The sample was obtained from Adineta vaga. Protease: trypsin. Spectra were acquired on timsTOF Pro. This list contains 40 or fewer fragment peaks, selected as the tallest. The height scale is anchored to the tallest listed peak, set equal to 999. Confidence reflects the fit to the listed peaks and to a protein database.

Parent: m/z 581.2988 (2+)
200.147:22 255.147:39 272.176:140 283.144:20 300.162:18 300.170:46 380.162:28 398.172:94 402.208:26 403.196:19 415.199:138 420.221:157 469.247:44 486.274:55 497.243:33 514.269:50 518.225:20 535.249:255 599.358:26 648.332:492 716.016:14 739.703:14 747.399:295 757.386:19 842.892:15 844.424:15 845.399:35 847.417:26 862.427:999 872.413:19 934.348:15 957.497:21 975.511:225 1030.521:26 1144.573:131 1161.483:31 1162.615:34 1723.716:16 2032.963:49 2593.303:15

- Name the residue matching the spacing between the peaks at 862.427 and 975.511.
  The gap comes to 113.084. The residue that fits is leucine or isoleucine (L/I), residue mass 113.084.

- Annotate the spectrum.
  y4 420.221
y5 +D 535.249
y6 +I 648.332
y7 +V 747.399
y8 +D 862.427
y9 +I 975.511
b2 +WI 300.170
b3 +D 415.199
b4 +V 514.269
y4-H2O 402.208
y4-NH3 403.196
y5-NH3 518.225
y8-H2O 844.424
y8-NH3 845.399
y9-H2O 957.497
a2 272.176
a4 486.274

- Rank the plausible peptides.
  WIDVIDTSGR
ID confidence: 99%
Runners-up: n/a